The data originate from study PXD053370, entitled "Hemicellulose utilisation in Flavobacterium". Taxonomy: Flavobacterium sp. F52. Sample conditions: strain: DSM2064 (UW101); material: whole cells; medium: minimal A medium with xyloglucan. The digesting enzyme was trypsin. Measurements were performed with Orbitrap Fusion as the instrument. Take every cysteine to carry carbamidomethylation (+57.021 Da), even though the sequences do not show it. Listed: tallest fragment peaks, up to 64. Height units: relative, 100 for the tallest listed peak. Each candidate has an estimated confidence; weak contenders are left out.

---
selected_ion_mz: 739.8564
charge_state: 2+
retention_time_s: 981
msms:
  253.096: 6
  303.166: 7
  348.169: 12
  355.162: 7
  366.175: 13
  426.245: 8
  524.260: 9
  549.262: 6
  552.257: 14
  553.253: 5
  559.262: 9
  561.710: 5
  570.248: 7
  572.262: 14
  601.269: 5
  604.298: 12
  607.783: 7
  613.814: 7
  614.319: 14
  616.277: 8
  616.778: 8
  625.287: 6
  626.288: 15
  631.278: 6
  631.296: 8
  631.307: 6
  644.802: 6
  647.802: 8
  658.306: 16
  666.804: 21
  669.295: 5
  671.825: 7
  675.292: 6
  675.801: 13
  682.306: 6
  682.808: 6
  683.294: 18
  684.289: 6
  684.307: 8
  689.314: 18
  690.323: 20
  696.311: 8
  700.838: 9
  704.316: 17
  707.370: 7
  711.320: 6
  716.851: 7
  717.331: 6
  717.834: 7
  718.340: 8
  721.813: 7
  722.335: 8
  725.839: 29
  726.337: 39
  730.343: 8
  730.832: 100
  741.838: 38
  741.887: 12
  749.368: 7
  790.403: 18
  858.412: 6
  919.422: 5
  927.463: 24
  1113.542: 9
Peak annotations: 253.096 -> b2 | 348.169 -> b3-H2O | 366.175 -> b3 | 524.260 -> a4 | 552.257 -> b4 | 559.262 -> b9^2+ | 604.298 -> y5 | 613.814 -> y10^2+ | 616.277 -> b10^2+ | 616.778 -> b10^2+ isotope | 666.804 -> b11^2+ | 689.314 -> b5 | 790.403 -> y7 | 927.463 -> y8 | 1113.542 -> y9
Proposed sequence: HDLWHSVNQNTK
Estimated confidence: near certain, 99%
Chemical formula: C64H95N21O20; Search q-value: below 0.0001; Measured neutral mass: 1477.698 Da; Order not shown by the fragments: H1-D2, S6-V7, N8-Q9